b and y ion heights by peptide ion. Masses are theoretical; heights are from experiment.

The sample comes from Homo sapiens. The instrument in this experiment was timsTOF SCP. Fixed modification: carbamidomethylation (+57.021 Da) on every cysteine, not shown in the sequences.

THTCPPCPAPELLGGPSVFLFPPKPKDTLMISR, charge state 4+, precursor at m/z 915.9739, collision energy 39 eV
737.844 999 "b13++"
765.429 802 "y13++"
511.713 658 "b9++"
1094.103 649 "y20++"
500.192 580 "b4"
1022.418 410 "b9"
854.328 401 "b7"

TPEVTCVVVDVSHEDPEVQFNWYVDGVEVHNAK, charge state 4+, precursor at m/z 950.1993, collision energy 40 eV
332.193 999 "y3"
528.266 970 "b5"
903.434 851 "y15++"
834.383 643 "b15++"
469.252 613 "y4"
853.453 613 "y8"
787.365 603 "b7"
568.320 544 "y5"
968.480 534 "y9"
1067.548 485 "y10"
1188.051 485 "y20++"
688.297 346 "b6"
427.219 109 "b4"

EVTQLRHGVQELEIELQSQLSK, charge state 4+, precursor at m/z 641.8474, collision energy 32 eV
690.378 999 "y6"
475.287 424 "y4"
881.460 387 "b15++"
938.002 312 "b16++"
803.462 304 "y7"
760.397 285 "b13++"
816.939 267 "b14++"
695.875 233 "b12++"
571.309 222 "b5"
562.320 214 "y5"
639.333 180 "b11++"
1020.559 150 "b9"
1045.589 124 "y9"
932.505 120 "y8"
864.469 38 "b7"

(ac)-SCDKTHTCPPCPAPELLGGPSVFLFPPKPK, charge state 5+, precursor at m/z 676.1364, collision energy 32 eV
890.858 999 "b15++"
1483.867 839 "y14"
657.384 811 "y12++"
912.027 726 "y17++"
777.810 659 "b13++"
566.366 641 "y5"
693.765 641 "b11++"
713.434 396 "y6"
973.587 358 "y8"
826.519 226 "y7"
565.224 104 "b9++"

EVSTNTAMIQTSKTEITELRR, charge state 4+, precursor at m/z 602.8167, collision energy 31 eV
731.405 999 "y12++"
616.852 962 "y10++"
573.336 953 "y9++"
996.531 898 "y17++"
667.375 834 "y11++"
853.467 770 "y14++"
509.288 752 "y8++"
888.985 752 "y15++"
787.947 477 "y13++"
703.326 394 "b7"
939.509 238 "y16++"

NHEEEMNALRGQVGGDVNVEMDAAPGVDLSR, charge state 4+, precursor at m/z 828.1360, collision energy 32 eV
1089.995 999 "b20++"
1155.516 999 "b21++"
754.849 987 "b13++"
743.405 870 "y7"
1025.474 694 "b19++"
1131.546 646 "y11"
1000.506 364 "y10"
885.479 353 "y9"

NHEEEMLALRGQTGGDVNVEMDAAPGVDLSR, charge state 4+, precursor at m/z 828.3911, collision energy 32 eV
704.836 999 "b12++"
743.405 749 "y7"
1000.506 699 "y10"
1090.505 679 "b20++"
814.442 360 "y8"
885.479 240 "y9"

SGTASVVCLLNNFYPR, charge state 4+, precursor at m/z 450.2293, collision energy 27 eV
272.172 999 "y2"
582.303 959 "y4"
810.389 919 "y6"
602.314 889 "b7"
404.178 579 "b5"
696.346 569 "y5"
503.246 559 "b6"
435.235 230 "y3"

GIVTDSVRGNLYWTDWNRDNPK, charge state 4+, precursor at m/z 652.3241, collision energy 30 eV
804.384 999 "y12++"
666.310 909 "y10++"
1118.530 781 "y18++"
270.181 730 "b3"
999.522 717 "b10"
1331.613 487 "y10"
473.235 474 "y4"